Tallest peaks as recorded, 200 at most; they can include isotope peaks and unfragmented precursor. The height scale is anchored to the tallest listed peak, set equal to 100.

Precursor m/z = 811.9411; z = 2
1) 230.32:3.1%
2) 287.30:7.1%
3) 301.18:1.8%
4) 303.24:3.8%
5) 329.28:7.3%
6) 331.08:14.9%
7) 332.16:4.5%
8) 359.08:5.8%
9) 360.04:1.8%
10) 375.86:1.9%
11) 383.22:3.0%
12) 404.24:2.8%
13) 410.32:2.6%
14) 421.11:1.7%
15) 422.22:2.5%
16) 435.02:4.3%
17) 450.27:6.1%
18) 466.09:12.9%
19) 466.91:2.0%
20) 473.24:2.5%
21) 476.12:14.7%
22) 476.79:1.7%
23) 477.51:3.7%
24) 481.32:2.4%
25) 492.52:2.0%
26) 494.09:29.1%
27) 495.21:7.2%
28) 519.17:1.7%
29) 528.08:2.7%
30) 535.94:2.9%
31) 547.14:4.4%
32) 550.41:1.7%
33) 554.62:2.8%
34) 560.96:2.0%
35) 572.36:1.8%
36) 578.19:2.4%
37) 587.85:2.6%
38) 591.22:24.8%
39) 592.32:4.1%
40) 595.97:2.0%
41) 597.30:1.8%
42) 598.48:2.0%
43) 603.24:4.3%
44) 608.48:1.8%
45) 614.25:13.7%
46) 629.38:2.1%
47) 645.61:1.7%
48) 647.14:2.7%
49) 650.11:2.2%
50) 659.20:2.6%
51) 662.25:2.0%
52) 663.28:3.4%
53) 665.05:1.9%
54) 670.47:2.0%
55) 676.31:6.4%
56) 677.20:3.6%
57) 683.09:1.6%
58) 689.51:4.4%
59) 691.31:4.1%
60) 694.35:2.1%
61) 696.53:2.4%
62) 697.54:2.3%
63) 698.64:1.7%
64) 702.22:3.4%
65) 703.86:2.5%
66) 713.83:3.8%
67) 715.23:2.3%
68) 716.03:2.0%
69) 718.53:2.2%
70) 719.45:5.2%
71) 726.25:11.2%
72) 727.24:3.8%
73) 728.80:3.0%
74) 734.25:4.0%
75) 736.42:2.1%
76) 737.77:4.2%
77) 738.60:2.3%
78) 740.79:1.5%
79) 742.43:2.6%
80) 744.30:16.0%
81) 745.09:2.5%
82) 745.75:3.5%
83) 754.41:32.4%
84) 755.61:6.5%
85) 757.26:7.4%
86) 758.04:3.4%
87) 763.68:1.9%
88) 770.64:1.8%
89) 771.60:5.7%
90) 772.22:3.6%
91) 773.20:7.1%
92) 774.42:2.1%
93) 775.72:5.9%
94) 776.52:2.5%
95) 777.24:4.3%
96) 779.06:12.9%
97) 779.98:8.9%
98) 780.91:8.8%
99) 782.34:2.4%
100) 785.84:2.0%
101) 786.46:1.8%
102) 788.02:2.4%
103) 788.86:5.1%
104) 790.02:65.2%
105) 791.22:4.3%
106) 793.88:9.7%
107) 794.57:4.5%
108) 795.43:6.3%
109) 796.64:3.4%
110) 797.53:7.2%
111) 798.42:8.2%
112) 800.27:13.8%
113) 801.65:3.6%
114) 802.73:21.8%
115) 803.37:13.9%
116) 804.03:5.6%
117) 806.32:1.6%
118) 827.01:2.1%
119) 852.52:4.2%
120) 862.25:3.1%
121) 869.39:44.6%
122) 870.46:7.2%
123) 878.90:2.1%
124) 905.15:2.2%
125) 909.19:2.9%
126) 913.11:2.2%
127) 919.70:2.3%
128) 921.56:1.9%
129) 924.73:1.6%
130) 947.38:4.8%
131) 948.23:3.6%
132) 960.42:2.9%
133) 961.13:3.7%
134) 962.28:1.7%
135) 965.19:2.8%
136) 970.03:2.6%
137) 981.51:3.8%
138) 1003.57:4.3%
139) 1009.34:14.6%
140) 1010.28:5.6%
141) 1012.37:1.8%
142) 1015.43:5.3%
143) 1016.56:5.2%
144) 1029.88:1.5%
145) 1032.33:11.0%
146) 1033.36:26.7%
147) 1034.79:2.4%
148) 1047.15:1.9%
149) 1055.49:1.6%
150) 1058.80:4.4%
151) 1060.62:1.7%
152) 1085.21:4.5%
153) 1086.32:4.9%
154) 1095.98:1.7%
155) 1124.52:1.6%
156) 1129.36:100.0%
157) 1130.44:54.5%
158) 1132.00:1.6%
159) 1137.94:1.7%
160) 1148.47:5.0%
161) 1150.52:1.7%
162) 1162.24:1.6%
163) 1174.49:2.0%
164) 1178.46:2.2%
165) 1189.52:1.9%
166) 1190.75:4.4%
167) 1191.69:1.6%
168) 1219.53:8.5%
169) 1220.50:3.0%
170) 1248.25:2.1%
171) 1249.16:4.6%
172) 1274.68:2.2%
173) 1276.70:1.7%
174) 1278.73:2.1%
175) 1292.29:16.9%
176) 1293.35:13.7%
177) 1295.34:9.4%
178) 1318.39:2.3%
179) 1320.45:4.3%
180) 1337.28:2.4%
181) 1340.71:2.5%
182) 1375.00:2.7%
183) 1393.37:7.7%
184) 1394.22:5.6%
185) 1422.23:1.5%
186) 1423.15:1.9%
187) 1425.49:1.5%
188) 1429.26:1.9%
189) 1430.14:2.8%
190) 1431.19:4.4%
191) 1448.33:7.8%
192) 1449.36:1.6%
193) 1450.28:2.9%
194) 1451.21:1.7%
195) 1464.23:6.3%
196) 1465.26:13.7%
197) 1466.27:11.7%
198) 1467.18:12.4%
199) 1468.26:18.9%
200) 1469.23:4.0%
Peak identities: 331.08 (b1) | 404.24 (y3) | 466.09 (a2) | 476.12 (b2-H2O) | 494.09 (b2) | 495.21 (b2 isotope) | 591.22 (b3) | 592.32 (b3 isotope) | 614.25 (y5) | 715.23 (y6) | 726.25 (a4) | 754.41 (b4) | 755.61 (b4 isotope) | 772.22 (y7) | 802.73 (precursor-H2O++) | 869.39 (y8) | 870.46 (y8 isotope) | 1009.34 (b7) | 1010.28 (b7 isotope) | 1032.33 (y9) | 1129.36 (y10) | 1130.44 (y10 isotope) | 1219.53 (b9) | 1220.50 (b9 isotope)
What it could be:
- (tmt)-TYPYPGTPITQR (99%)
Mods: a TMT 6/10/11-plex tag on the N-terminus; Chemical formula: C72[13C]4H116N17[15N]O21; Precursor error: +0.6 ppm; Share of listed intensity explained: 37%; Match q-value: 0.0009; Stretches of unproven order: P8-I9, T10-R12

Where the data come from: Species in the dataset: Homo sapiens and Mus musculus. Conditions of this sample: material: hippocampus; tmt channels: Ubqln2 knockout and wild type littermates mixed; method: TMT10-plex SPS-MS3, Orbitrap Fusion; fraction: 7. Peptides were produced with trypsin as the protease. Fragmented by CID. Fragment masses are of low resolution, good to about 0.5 m/z.